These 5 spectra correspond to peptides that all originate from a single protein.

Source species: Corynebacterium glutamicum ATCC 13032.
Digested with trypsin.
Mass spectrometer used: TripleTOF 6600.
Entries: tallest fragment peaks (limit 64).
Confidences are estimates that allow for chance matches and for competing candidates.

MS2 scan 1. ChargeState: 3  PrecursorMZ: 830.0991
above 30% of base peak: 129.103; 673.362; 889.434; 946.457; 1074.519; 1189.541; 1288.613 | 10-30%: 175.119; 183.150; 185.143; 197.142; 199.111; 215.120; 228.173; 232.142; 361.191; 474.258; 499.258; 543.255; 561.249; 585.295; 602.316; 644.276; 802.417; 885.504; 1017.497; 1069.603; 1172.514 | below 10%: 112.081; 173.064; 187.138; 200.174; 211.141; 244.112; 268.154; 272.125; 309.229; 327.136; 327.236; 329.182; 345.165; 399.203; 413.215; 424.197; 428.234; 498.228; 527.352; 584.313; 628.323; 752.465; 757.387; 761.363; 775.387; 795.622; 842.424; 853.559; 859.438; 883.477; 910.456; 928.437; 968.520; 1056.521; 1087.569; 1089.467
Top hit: KVVVTKDDTTIVDGAGSEAQIEGR
Chance of being right: 0.99
Competing matches: none close
Annotation:
175.119	y1
200.174	a2
211.141	b2-NH3
228.173	b2
232.142	y2
272.125	int(VDG)
309.229	b3-H2O
327.236	b3
474.258	y4
527.352	b5
584.313	y5-H2O
585.295	y5-NH3
602.316	y5
673.362	y6
752.465	b7-H2O
802.417	y7
885.504	b8
889.434	y8
928.437	y9-H2O
946.457	y9
1017.497	y10
1056.521	y11-H2O
1069.603	b10-H2O
1074.519	y11
1172.514	y12-NH3
1189.541	y12
1288.613	y13

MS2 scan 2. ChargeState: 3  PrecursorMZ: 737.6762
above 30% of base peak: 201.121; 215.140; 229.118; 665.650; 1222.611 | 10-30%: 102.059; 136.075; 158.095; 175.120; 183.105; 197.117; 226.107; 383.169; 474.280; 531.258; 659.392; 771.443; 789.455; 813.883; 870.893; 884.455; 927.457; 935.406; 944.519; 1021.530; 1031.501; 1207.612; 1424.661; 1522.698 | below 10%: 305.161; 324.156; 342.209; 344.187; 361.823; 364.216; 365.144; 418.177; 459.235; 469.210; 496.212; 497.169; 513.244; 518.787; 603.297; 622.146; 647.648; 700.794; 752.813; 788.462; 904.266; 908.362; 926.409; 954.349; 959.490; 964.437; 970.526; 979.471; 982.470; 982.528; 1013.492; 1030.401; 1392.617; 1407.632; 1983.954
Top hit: VEIENSDSDYDREKLNER
Chance of being right: 0.99
Competing matches: none close
Annotation:
136.075	imm(Y)
158.095	y1-NH3
175.120	y1
201.121	a2
229.118	b2
342.209	b3
603.297	y9-NH3(2+)
659.392	y5
813.883	y13(2+)
870.893	y14(2+)
926.409	y15-H2O(2+)
935.406	y15(2+)
944.519	y7
1222.611	y9
1407.632	y11-NH3
1424.661	y11
1522.698	y12-NH3

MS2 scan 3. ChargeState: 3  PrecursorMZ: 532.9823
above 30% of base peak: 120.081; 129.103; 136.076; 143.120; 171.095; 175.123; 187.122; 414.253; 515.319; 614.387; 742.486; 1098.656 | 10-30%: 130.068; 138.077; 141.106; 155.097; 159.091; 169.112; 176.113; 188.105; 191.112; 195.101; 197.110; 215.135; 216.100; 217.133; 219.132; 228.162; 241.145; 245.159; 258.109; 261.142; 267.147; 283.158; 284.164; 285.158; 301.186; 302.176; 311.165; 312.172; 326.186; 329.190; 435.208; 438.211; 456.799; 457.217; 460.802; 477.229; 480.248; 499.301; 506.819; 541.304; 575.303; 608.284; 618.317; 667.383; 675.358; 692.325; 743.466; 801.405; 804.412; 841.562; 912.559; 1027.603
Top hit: GLNTLADAVKVTLGPK
Chance of being right: 0.99
Competing matches: none close
Annotation:
129.103	y1-H2O
143.120	a2
258.109	int(ADA)
267.147	b3-H2O
284.164	y3-NH3
285.158	b3
301.186	y3
456.799	y9(2+)
515.319	y5
614.387	y6
742.486	y7
841.562	y8
1027.603	y10
1098.656	y11

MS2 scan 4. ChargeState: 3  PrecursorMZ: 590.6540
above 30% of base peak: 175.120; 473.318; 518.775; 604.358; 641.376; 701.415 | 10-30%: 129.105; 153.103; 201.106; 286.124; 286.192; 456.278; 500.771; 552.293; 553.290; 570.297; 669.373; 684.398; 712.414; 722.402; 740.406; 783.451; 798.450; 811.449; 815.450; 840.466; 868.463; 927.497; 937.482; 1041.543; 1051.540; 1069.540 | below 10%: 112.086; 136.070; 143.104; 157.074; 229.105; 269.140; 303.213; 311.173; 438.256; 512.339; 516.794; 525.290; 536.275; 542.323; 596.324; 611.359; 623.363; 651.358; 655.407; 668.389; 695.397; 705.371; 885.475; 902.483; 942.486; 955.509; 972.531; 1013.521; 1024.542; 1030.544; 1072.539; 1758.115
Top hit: EGLRNVAAGSNPMGIKR
Chance of being right: 0.99
Competing matches: none close
Annotation:
112.086	imm(R-NH3)
175.120	y1
286.124	int(PMG)
286.192	y2-NH3
303.213	y2
473.318	y4
552.293	b5-H2O
570.297	b5
604.358	y5
641.376	a6
651.358	b6-H2O
669.373	b6
684.398	y6-NH3
701.415	y6
712.414	a7
722.402	b7-H2O
740.406	b7
783.451	y15-H2O(2+)
811.449	b8
815.450	y7
840.466	a9
868.463	b9
885.475	y8-NH3
902.483	y8
927.497	a10
937.482	b10-H2O
942.486	y9-NH3
955.509	b10
1013.521	y10-NH3
1030.544	y10
1041.543	a11
1051.540	b11-H2O
1069.540	b11

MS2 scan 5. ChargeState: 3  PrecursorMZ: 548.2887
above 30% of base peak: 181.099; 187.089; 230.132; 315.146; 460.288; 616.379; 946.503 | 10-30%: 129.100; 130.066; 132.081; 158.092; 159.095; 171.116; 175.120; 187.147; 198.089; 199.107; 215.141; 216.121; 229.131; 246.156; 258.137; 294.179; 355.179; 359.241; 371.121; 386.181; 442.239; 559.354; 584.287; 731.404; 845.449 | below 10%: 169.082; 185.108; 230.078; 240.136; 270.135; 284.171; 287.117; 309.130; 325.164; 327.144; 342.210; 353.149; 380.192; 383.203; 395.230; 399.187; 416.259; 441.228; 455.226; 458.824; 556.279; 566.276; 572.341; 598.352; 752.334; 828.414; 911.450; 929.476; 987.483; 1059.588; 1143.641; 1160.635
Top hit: AWGAPTITNDGVTIAR
Chance of being right: 0.99
Competing matches: none close
Annotation:
158.092	y1-NH3
175.120	y1
181.099	int(PT-H2O)
199.107	int(PT)
215.141	int(TI)
229.131	y2-NH3
230.078	int(ND)
230.132	a2
246.156	y2
315.146	b3
342.210	y3-NH3
359.241	y3
386.181	b4
460.288	y4
559.354	y5
566.276	b6-H2O
584.287	b6
616.379	y6
731.404	y7
828.414	y8-NH3
845.449	y8
929.476	y9-NH3
946.503	y9
1059.588	y10
1160.635	y11

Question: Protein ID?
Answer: Chaperonin GroEL 2 (groEL2, Q8NM64).

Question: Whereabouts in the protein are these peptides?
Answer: GLNTLADAVKVTLGPK (18-33), AWGAPTITNDGVTIAR (42-57), EGLRNVAAGSNPMGIKR (101-117), KVVVTKDDTTIVDGAGSEAQIEGR (325-348), VEIENSDSDYDREKLNER (354-371).

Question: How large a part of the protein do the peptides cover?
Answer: 91 of the 548 residues, or 17%.